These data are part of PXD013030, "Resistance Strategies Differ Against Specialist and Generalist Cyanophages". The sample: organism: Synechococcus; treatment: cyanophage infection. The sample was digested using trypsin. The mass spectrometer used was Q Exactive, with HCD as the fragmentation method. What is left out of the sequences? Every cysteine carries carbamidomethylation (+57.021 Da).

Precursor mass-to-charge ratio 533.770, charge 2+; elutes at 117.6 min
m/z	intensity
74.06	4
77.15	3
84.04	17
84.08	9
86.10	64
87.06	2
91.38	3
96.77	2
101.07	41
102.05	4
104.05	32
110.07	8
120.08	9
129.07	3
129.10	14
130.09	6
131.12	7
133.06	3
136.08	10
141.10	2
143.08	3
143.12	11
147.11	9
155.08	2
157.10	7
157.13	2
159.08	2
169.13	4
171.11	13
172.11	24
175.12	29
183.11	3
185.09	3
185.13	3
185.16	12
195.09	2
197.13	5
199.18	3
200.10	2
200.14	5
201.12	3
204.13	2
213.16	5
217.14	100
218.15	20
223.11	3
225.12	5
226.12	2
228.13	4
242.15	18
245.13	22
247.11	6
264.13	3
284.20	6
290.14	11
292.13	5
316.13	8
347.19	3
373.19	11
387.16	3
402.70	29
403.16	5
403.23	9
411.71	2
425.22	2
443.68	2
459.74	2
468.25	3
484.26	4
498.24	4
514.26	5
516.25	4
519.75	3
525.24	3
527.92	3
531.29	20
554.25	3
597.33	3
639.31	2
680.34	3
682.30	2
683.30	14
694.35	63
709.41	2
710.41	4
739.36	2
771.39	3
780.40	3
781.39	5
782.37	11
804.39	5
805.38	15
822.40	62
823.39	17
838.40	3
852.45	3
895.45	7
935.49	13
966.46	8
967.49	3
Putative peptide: MLQYQIDR
Reliability: confident
PTMs: none; Monoisotopic mass: 1065.5277 Da; Intensity explained: 60%; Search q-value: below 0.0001; Measured neutral mass: 1065.525 Da; Residues the ladder does not order: none
Identified fragments: 175.12 (y1); 290.14 (y2); 403.23 (y3); 531.29 (y4); 694.35 (y5); 822.40 (y6); 411.71 (y6++); 935.49 (y7); 468.25 (y7++); 245.13 (b2); 373.19 (b3); 514.26 (y4-NH3); 804.39 (y6-H2O); 805.38 (y6-NH3); 402.70 (y6-H2O++); 459.74 (y7-NH3++); 217.14 (a2); 242.15 (int. LQ); 264.13 (int. QY-CO); 292.13 (int. QY); 84.04 (Imm-Q-NH3); 86.10 (Imm-L/I); 101.07 (Imm-Q); 104.05 (Imm-M); 136.08 (Imm-Y)